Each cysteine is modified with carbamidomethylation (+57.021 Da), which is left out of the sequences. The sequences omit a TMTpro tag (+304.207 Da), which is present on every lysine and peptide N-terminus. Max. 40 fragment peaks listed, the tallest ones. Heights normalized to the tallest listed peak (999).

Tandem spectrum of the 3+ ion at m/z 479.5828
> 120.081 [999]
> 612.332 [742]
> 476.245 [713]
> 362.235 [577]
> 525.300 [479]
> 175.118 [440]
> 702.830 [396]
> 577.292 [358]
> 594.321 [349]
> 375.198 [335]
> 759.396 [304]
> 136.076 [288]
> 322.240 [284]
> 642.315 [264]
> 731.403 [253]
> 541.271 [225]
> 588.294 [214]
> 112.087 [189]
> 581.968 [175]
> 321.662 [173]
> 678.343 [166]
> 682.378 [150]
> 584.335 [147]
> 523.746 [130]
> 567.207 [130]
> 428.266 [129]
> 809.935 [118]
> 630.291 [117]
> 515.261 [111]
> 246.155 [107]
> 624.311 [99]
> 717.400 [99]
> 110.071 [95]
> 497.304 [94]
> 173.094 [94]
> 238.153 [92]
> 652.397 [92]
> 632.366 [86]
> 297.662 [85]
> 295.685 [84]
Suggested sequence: GYSFTTTAER - 99%
Precursor error: -0.2 ppm | Intensity explained: 65% | Bonds covered: 8 of 9 | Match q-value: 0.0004 | Residues the ladder does not order: A8-E9
Peak assignments: 112.087: Imm-R-NH3 | 120.081: Imm-F | 136.076: Imm-Y | 173.094: int. TA | 175.118: y1 | 362.235: b1 | 375.198: y3 | 476.245: y4 | 497.304: a2 | 525.300: b2 | 577.292: y5 | 584.335: a3 | 594.321: b3-H2O | 612.332: b3 | 678.343: y6 | 731.403: a4 | 759.396: b4

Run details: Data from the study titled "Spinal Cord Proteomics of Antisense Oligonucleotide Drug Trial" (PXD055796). The sample derives from Homo sapiens. Sample conditions: run type: fraction series; material: spinal cord tissue; extract: high-pH reversed-phase peptide fraction; fraction: 57. The digestion used trypsin. Spectra from Orbitrap Astral, fragmentation method HCD.